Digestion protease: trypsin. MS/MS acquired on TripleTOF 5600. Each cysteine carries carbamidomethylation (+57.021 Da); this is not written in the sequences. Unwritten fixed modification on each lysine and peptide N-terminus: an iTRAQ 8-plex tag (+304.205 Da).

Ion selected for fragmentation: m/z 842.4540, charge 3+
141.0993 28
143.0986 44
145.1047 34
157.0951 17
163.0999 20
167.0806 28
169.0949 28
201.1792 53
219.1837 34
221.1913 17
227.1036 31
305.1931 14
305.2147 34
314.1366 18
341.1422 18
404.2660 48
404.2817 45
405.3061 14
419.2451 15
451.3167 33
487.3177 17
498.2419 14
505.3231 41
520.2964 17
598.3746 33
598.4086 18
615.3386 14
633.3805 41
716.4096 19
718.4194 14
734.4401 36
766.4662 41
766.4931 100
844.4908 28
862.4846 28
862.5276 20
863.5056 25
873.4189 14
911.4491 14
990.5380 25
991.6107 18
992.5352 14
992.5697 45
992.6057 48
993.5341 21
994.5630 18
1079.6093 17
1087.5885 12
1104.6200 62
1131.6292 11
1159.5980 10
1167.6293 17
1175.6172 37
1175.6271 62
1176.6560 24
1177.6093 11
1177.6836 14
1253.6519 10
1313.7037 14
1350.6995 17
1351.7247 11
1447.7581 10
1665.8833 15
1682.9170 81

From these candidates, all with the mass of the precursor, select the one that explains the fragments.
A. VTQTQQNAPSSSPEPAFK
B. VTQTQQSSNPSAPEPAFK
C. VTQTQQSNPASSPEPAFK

A; VTQTQQNAPSSSPEPAFK.

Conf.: 99%
Annotation:
- y1, 451.32
- y2, 598.37
- y4, 766.47
- y6, 992.57
- y7, 1079.61
- y9, 1253.65
- y10, 1350.70
- b1, 404.28
- b2, 505.32
- b3, 633.38
- b4, 734.44
- b5, 862.48
- b6, 990.54
- b8, 1175.63
- b2-H2O, 487.32
- b4-H2O, 716.41
- b5-H2O, 844.49
- b7-NH3, 1087.59